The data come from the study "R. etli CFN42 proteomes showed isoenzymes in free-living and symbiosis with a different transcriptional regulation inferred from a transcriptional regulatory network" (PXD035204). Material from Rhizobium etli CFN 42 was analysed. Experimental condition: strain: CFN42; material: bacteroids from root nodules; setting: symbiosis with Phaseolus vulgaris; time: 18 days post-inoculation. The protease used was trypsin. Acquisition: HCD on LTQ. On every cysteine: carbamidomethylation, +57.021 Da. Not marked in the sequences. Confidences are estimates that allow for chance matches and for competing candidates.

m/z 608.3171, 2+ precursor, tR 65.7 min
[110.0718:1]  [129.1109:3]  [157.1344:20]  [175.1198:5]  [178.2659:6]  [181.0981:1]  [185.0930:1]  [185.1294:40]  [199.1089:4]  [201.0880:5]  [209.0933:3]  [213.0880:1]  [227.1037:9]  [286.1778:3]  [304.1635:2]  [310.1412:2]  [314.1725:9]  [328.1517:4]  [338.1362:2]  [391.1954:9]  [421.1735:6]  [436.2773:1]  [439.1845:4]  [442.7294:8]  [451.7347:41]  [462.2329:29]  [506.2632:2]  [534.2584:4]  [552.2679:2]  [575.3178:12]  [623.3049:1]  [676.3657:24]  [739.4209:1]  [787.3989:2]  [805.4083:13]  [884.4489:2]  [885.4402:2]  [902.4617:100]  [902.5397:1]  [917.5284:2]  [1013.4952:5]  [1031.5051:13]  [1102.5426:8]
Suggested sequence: LAEPETIASER - 99%
Calculated mass: 1214.6143 Da; Cleavages seen: 10 of 10; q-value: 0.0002; Source protein: Hypothetical conserved protein (RHE_CH02340, Q2K7R6); Position in protein: 189-199; Species: Rhizobium etli; Stretches of unproven order: none
Identified fragments: 157.1344 a2+ | 175.1198 y1+ | 185.1294 b2+ | 199.1089 internal EP-CO | 201.0880 internal AE | 209.0933 internal EP-H2O | 227.1037 internal EP | 286.1778 a3+ | 304.1635 y2+ | 310.1412 internal PET-H2O | 314.1725 b3+ | 328.1517 internal PET | 391.1954 y3+ | 442.7294 y8-H2O++ | 451.7347 y8++ | 462.2329 y4+ | 575.3178 y5+ | 623.3049 b6-H2O+ | 676.3657 y6+ | 787.3989 y7-H2O+ | 805.4083 y7+ | 884.4489 y8-H2O+ | 885.4402 y8-NH3+ | 902.4617 y8+ | 1013.4952 y9-H2O+ | 1031.5051 y9+ | 1102.5426 y10+